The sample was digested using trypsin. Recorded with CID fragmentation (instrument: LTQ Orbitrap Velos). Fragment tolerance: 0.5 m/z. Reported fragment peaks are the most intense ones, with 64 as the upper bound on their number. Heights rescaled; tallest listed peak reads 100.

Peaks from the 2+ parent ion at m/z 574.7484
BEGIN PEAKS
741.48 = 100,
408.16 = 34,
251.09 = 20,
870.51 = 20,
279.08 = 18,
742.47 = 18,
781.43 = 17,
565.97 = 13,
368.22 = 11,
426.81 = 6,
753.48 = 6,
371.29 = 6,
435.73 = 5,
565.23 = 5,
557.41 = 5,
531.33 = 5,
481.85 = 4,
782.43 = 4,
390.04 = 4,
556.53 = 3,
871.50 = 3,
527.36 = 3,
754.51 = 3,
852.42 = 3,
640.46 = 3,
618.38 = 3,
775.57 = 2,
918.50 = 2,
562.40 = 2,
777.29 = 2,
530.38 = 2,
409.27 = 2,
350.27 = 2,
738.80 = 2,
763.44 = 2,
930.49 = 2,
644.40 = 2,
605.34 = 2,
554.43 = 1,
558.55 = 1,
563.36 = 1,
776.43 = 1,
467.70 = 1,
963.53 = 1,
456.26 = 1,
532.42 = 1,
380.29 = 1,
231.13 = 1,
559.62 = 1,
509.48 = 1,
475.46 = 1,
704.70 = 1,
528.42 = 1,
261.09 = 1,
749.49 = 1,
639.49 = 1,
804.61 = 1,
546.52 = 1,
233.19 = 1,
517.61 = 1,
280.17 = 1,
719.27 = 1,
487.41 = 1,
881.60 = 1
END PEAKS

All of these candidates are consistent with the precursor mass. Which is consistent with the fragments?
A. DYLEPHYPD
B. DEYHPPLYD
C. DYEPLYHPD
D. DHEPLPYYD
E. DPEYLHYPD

Answer: C
Number of matched b and y ions: 8 for A, 6 for B, 14 for C, 4 for D and 6 for E.

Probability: 99%
What each peak is:
741.48 → y6
408.16 → b3
251.09 → a2
870.51 → y7
279.08 → b2
742.47 → y6 isotope
781.43 → b6
565.97 → parent-H2O^2
368.22 → y3
426.81 → y7-H2O^2
753.48 → a6
371.29 → y6^2
435.73 → y7^2
531.33 → y4
782.43 → b6 isotope
871.50 → y7 isotope
852.42 → y7-H2O
618.38 → b5
918.50 → b7
409.27 → b3 isotope
532.42 → y4 isotope